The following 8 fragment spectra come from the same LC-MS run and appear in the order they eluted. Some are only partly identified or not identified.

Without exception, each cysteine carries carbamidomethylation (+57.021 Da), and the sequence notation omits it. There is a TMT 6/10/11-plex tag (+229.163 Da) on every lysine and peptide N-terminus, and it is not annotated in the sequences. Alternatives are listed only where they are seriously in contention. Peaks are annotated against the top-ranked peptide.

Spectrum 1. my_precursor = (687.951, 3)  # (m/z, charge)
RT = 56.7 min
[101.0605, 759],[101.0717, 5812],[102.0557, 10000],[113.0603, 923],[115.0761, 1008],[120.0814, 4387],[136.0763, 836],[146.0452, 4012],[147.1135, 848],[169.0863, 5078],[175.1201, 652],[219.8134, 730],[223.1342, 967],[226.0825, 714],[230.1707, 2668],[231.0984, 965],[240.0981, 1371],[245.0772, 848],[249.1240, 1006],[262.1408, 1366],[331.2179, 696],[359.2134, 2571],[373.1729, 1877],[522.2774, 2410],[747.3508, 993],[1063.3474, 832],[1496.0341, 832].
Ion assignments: no ion series assigned
Proposed peptide: no peptide assigned

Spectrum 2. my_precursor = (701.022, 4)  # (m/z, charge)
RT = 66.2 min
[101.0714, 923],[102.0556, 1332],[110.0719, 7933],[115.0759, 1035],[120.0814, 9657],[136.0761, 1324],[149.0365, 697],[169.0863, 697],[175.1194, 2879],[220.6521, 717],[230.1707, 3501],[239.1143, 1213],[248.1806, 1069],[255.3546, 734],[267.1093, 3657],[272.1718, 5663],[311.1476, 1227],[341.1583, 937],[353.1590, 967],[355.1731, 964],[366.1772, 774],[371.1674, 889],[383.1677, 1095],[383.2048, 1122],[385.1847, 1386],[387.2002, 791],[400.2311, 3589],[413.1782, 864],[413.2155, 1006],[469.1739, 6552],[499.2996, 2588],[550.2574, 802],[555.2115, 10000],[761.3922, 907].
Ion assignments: no ion series assigned
Proposed peptide: no peptide assigned

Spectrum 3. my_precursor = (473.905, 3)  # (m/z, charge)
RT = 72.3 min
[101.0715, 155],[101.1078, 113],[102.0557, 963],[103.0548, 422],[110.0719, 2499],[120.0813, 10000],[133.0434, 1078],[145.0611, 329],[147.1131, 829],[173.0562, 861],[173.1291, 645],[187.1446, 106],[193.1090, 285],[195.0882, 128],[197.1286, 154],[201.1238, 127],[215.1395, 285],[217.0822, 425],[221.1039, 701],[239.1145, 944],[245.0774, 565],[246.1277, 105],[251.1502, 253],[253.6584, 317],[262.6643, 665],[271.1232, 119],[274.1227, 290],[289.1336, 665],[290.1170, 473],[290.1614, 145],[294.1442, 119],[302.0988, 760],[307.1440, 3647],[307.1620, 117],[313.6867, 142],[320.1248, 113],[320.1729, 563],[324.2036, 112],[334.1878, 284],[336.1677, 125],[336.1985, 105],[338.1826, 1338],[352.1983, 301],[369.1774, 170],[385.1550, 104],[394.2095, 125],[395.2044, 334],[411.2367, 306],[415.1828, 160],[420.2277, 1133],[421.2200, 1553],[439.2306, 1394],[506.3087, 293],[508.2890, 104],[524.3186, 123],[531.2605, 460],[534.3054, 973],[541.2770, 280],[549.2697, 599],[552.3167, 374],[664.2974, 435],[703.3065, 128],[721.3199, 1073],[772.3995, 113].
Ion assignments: no ion series assigned
Proposed peptide: unidentified

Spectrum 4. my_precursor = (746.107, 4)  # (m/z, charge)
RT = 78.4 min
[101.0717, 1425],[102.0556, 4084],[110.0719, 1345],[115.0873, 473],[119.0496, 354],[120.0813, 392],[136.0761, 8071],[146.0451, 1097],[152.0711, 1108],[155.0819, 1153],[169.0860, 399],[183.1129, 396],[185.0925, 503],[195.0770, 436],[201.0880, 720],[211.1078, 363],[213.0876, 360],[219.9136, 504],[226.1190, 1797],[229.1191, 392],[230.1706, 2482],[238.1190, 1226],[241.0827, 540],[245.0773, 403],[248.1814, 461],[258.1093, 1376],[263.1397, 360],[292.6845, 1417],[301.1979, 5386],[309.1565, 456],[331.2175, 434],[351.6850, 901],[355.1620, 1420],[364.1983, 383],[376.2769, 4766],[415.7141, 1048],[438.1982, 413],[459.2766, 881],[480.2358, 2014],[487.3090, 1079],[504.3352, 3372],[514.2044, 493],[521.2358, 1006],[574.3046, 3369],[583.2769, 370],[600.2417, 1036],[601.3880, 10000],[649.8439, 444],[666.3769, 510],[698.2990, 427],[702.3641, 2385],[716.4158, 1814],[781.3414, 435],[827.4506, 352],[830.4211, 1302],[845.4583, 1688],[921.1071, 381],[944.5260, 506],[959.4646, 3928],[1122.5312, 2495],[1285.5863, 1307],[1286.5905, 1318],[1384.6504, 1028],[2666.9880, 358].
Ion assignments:
101.0717  immonium Q
102.0556  immonium E
136.0761  immonium Y
230.1706  tag ion
331.2175  b1
376.2769  y1
459.2766  y6²⁺
574.3046  b3
702.3641  b4
Proposed peptide: TENQY(+79.97)QREM(+15.99)VAMEEAEEVLK [unlikely, 30%]; TENQY(+79.97)QREMVAM(+15.99)EEAEEVLK [unlikely, 25%]

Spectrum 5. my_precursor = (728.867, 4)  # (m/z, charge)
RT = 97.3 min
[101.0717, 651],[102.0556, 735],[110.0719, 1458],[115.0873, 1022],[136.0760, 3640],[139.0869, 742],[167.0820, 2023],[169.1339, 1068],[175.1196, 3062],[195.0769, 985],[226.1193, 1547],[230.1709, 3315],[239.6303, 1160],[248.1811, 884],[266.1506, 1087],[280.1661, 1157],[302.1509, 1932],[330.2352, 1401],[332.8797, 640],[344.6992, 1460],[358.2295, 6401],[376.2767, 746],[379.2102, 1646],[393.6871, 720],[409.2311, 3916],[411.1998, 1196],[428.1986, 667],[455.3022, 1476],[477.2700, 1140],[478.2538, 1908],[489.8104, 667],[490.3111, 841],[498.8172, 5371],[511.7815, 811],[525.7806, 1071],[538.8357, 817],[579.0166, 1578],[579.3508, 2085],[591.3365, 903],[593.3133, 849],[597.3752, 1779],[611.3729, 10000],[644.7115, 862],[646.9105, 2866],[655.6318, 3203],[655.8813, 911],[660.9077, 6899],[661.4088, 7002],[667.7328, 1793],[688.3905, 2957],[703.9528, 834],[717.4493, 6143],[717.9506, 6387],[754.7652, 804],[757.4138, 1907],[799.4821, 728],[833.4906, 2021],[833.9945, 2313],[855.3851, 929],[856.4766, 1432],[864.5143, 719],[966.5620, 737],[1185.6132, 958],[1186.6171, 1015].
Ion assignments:
102.0556  immonium E
110.0719  immonium H
136.0760  immonium Y
175.1196  y1
230.1709  tag ion
478.2538  b2
688.3905  b4
757.4138  b5-H3PO4
855.3851  b5
856.4766  b6-H3PO4
Proposed peptide: M(+15.99)TPLS(+79.97)VYPPGETHVGLADT(+79.97)RLPR [unlikely, 30%]; M(+15.99)TPLS(+79.97)VYPPGET(+79.97)HVGLADTRLPR [unlikely, 20%]; M(+15.99)TPLS(+79.97)VY(+79.97)PPGETHVGLADTRLPR [unlikely, 10%]

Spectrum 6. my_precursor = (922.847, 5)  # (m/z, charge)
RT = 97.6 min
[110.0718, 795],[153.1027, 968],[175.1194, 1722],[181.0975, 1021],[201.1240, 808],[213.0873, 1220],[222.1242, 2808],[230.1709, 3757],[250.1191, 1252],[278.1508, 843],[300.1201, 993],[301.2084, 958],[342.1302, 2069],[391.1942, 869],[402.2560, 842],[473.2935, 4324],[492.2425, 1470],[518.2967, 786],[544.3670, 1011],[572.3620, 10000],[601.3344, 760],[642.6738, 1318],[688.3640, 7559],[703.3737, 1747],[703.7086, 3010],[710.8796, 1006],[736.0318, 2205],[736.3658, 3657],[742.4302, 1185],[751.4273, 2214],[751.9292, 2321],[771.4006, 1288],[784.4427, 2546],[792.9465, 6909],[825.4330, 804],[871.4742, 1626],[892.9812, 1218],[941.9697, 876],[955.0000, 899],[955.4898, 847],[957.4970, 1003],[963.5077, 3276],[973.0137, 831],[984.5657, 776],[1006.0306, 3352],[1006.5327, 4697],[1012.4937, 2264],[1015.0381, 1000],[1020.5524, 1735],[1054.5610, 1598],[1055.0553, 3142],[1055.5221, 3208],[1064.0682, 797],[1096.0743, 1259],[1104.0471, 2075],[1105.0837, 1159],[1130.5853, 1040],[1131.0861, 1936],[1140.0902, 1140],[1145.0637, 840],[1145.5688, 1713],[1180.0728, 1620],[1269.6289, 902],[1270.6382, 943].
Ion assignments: no ion series assigned
Proposed peptide: unidentified

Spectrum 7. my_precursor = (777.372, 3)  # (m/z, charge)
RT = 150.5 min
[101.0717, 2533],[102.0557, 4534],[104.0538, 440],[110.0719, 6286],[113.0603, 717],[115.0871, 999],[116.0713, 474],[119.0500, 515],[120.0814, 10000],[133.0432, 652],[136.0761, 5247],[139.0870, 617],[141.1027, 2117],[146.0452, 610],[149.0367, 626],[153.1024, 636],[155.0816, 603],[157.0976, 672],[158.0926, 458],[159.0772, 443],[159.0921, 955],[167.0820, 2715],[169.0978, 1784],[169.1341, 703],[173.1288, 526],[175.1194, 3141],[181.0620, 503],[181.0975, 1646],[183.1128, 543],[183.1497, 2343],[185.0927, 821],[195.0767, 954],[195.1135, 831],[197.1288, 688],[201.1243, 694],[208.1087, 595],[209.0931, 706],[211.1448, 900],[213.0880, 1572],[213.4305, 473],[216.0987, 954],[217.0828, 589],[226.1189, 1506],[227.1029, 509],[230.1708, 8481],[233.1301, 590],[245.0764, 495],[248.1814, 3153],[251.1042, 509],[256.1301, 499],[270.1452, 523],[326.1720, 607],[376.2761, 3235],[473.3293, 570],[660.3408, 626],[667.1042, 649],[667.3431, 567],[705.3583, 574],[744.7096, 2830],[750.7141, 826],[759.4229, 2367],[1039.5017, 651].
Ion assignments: no ion series assigned
Proposed peptide: not identified

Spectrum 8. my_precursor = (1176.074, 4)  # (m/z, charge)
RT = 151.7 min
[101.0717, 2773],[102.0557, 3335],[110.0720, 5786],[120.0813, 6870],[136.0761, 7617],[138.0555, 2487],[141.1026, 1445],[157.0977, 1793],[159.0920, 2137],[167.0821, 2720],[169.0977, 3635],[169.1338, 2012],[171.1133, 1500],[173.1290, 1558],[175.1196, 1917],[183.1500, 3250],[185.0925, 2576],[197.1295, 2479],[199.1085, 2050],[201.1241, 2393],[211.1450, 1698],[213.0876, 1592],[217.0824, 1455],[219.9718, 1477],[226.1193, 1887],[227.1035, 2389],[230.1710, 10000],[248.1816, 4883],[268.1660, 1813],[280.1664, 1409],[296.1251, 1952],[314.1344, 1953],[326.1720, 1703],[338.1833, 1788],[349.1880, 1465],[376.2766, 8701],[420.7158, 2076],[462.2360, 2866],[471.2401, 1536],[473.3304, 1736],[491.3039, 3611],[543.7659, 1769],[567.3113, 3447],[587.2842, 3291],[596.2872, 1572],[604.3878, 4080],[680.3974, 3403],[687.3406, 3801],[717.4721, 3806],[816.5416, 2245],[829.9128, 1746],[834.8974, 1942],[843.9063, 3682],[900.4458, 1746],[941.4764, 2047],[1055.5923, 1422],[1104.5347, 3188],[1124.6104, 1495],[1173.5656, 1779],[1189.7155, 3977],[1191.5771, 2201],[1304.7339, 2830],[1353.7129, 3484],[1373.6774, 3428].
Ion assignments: no ion series assigned
Proposed peptide: unassigned

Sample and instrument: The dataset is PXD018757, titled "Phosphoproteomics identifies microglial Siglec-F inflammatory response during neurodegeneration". Material from Mus musculus was analysed. Urea lysis, trypsin digestion, TMT 6/10-plex labelling, pTyr IP plus IMAC, pSer/pThr motif IP, high-pH fractionation, Fe-NTA; nanoLC-MS/MS on Q Exactive Plus/HF-X Orbitrap, HCD. The sample: method: TMT labelled, phosphopeptide enrichment, LC-MS/MS. Protein digestion was performed with trypsin. MS2 fragmentation method: HCD.